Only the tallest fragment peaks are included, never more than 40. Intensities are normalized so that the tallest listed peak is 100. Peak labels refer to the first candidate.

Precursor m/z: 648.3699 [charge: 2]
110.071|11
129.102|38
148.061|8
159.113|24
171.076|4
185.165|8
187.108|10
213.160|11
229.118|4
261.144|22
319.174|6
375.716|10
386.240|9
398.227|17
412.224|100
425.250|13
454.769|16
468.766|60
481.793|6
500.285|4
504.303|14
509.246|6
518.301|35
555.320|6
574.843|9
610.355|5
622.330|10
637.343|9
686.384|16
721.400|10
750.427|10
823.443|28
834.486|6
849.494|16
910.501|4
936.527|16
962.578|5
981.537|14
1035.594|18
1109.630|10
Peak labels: 148.061 y1, 261.144 y2, 610.355 y5, 910.501 y8, 981.537 y9, 1109.630 y10, 555.320 y10^2, 187.108 b2, 386.240 b4, 686.384 b7, 823.443 b8, 412.224 b8^2, 936.527 b9, 468.766 b9^2, 1035.594 b10, 518.301 b10^2, 574.843 b11^2, 159.113 a2, 185.165 IV-CO internal, 213.160 IV internal, 110.071 Imm-H
Call: SVKAQTAHIVLE
Confidence: 0.99
Elemental formula: C57H98N16O18
Precursor error: +0.6 ppm
Backbone bonds with an ion: 8 of 11
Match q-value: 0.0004
From protein: Carbamoyl-phosphate synthase [ammonia], mitochondrial (CPS1, P31327)
Protein positions: 40-51
Species: Homo sapiens
Precursor neutral mass: 1294.725 Da

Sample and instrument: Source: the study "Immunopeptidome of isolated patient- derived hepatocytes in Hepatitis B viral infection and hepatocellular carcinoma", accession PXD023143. Taxonomy: Homo sapiens. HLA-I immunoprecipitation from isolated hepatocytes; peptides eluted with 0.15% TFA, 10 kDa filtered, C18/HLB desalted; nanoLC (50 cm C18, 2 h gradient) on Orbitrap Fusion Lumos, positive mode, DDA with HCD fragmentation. Sample details: extract: HLA-I bound peptides (immunoprecipitation). Protease: none. MS instrument: Orbitrap Fusion Lumos | fragmentation: HCD.